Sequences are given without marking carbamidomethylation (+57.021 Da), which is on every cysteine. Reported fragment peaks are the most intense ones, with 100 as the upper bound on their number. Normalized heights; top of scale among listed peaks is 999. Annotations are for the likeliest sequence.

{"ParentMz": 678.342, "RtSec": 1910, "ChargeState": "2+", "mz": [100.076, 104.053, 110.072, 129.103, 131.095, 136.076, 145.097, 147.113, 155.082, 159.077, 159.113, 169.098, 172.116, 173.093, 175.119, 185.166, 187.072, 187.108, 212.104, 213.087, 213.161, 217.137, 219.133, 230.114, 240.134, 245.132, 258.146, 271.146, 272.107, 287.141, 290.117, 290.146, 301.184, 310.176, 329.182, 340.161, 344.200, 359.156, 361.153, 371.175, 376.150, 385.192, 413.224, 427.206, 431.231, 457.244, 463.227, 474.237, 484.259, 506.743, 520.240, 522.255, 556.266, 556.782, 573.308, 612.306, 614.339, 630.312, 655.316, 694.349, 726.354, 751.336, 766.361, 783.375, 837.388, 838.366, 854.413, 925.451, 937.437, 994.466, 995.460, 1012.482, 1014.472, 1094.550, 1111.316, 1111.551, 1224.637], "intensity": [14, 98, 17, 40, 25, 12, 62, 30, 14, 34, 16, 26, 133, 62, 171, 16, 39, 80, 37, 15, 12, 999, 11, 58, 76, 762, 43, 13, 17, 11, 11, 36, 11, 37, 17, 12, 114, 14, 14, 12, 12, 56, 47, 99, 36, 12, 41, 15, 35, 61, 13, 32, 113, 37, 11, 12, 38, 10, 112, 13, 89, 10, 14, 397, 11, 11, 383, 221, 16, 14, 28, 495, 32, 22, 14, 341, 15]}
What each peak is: y1 175.119, y2 290.146, y3 427.206, y5 655.316, y6 726.354, y7 783.375, y8 854.413, y9 925.451, y9++ 463.227, y10 1012.482, y10++ 506.743, y11 1111.551, y12 1224.637, b2 245.132, b3 344.200, b4 431.231, b6 573.308, y8-NH3 837.388, y10-H2O 994.466, y10-NH3 995.460, b4-H2O 413.224, b5-H2O 484.259, a2 217.137, int. SA 159.077, int. VS-CO 159.113, int. VS-H2O 169.098, int. IV-CO 185.166, int. VS 187.108, int. SAA-H2O 212.104, int. IV 213.161, int. SAA 230.114, int. VSA-H2O 240.134, int. VSA 258.146, int. VSAA 329.182, imm M 104.053, imm H 110.072
Hits:
  MIVSAAGAVEHDR (confident)
Modifications: none
Explained intensity: 82%
Bonds covered: 11 of 12
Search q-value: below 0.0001
Precursor neutral mass: 1354.669 Da

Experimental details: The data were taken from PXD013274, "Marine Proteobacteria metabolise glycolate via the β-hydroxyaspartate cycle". This sample is of Paracoccus denitrificans PD1222 origin. The sample: strain: PD1222; material: cells; time: mid-exponential phase; extract: SDS lysate, tryptic peptides (SP3). The peptides result from digestion with trypsin. Spectrometer: Q Exactive.